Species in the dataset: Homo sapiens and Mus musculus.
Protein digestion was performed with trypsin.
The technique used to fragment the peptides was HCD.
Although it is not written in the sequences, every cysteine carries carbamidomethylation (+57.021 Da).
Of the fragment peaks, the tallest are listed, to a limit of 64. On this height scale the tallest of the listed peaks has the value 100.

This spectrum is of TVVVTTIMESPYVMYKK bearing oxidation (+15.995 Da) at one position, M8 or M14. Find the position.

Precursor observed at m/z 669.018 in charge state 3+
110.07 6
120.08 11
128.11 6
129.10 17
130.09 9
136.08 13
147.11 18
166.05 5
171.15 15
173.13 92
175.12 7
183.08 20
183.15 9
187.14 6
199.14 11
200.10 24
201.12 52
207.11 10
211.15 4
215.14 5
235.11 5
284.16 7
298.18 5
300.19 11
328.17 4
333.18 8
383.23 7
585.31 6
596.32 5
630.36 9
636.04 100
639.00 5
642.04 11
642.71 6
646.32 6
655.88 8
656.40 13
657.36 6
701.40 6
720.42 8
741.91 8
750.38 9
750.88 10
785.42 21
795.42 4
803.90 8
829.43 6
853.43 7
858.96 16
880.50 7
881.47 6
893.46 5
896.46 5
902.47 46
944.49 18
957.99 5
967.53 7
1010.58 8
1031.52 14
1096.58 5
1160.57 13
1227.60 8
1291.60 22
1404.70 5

Fits M14, not M8: y7 at 944.49, y8 at 1031.52 and y9 at 1160.57. The site turns out to be M14: TVVVTTIMESPYVM(ox)YKK.

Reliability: 0.99
Labelled peaks: y1-H2O at 129.10 | y1-NH3 at 130.09 | imm(Y) at 136.08 | y1 at 147.11 | a2 at 173.13 | b2 at 201.12 | b3 at 300.19 | y4 at 585.31 | y13²⁺ at 803.90 | y14²⁺ at 853.43 | y7-CH4SO at 880.50 | y7 at 944.49 | y8-CH4SO at 967.53 | y8 at 1031.52 | y9-CH4SO at 1096.58 | y9 at 1160.57 | y10-CH4SO at 1227.60 | y10 at 1291.60 | y11 at 1404.70